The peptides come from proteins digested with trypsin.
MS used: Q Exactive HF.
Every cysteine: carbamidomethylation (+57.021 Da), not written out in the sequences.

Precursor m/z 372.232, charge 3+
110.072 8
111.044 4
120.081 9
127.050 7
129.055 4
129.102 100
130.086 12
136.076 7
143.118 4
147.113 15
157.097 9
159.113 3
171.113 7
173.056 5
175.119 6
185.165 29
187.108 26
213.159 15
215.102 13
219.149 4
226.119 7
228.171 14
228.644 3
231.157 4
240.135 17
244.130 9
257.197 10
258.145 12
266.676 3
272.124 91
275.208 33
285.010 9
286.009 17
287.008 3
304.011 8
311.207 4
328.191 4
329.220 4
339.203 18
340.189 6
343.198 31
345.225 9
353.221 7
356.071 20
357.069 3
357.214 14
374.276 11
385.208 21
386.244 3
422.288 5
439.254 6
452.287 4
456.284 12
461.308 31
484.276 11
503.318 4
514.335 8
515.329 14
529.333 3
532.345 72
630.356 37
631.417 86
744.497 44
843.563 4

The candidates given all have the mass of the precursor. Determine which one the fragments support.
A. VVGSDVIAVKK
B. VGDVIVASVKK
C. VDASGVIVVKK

Answer B: VGDVIVASVKK.

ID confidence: 0.99
Peak identities:
- y1, 147.113
- y2, 275.208
- y3, 374.276
- y4, 461.308
- y4(2+), 231.157
- y5, 532.345
- y5(2+), 266.676
- y6, 631.417
- y7, 744.497
- y8, 843.563
- y8(2+), 422.288
- b2, 157.097
- b3, 272.124
- b5, 484.276
- y1-17, 130.086
- y2-18, 257.197
- y5-18, 514.335
- a2, 129.102
- a3, 244.130
- a5, 456.284
- internal VA-28, 143.118
- internal SV-28, 159.113
- internal VA, 171.113
- internal GD, 173.056
- internal VI-28, 185.165
- internal SV, 187.108
- internal VI, 213.159
- internal DV, 215.102
- internal VK, 228.171
- internal VAS-18, 240.135
- internal VAS, 258.145
- internal VASV, 357.214
- internal GDVI, 385.208